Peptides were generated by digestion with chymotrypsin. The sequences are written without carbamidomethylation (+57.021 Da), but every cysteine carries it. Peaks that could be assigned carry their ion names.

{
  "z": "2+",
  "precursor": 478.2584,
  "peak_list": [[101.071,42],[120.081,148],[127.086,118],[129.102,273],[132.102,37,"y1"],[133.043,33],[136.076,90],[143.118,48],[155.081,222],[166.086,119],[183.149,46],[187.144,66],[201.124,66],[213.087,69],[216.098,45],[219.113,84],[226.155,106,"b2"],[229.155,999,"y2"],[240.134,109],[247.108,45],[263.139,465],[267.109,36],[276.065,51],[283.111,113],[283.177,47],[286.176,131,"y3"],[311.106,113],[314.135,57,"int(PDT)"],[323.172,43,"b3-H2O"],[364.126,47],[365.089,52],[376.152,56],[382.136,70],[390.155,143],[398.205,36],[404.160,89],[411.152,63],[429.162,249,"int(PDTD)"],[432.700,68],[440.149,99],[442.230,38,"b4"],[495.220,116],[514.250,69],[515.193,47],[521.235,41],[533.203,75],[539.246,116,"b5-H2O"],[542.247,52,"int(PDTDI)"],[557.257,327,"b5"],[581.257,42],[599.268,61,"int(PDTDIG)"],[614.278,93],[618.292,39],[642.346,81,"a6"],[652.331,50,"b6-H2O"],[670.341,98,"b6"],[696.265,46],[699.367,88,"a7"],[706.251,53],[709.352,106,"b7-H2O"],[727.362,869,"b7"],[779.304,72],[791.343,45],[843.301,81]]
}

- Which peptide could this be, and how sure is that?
  KPDTDIGPL 0.99

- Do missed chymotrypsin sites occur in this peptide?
  Zero.

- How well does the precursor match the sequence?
  A theoretical m/z of 478.2584 puts the error at 0.0 ppm.

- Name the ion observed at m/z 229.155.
  Assignment for m/z 229.155: y2, i.e. the last 2 residues (PL), charge 1+.

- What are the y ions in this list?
  y1, y2 and y3.